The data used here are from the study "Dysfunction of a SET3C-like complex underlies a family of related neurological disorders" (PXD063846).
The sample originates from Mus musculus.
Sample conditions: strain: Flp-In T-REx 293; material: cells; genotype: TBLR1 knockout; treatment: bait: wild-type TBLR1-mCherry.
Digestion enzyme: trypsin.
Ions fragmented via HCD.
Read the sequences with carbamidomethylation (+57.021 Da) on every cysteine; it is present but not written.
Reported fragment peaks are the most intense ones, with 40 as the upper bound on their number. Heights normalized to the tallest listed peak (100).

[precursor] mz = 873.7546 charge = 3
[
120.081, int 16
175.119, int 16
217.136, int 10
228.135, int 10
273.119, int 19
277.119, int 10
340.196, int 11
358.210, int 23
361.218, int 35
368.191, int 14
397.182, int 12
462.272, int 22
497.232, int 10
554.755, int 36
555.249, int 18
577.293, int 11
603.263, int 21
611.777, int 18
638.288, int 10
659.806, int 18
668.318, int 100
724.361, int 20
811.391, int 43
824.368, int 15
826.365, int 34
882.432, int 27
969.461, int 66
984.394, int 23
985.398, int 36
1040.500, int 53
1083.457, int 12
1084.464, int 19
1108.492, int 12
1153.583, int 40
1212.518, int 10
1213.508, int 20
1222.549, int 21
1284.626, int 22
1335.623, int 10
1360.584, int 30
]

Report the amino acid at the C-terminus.
The residue is arginine (R).

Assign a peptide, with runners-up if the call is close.
* SPTGPGTNNPNANLMLASASFDSTVR, 0.98

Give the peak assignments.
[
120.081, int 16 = Imm-F
175.119, int 16 = y1
217.136, int 10 = ?
228.135, int 10 = internal NL
273.119, int 19 = internal GTN
277.119, int 10 = ?
340.196, int 11 = ?
358.210, int 23 = y3-17
361.218, int 35 = ?
368.191, int 14 = ?
397.182, int 12 = internal NPNA
462.272, int 22 = y4
497.232, int 10 = b6
554.755, int 36 = ?
555.249, int 18 = ?
577.293, int 11 = y5
603.263, int 21 = ?
611.777, int 18 = ?
638.288, int 10 = ?
659.806, int 18 = ?
668.318, int 100 = ?
724.361, int 20 = y6
811.391, int 43 = y7
824.368, int 15 = ?
826.365, int 34 = b9
882.432, int 27 = y8
969.461, int 66 = y9
984.394, int 23 = ?
985.398, int 36 = ?
1040.500, int 53 = y10
1083.457, int 12 = ?
1084.464, int 19 = ?
1108.492, int 12 = b12
1153.583, int 40 = y11
1212.518, int 10 = ?
1213.508, int 20 = ?
1222.549, int 21 = b13
1284.626, int 22 = y12
1335.623, int 10 = b14
1360.584, int 30 = ?
]

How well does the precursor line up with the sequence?
Error +1.0 ppm vs. calculated m/z 873.7538.

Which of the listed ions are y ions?
y1, y4, y5, y6, y7, y8, y9, y10, y11 and y12.

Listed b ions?
b6, b9, b12, b13 and b14.

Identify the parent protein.
F-box-like/WD repeat-containing protein TBL1XR1 (Tbl1xr1, Q8BHJ5), residues 400 to 425.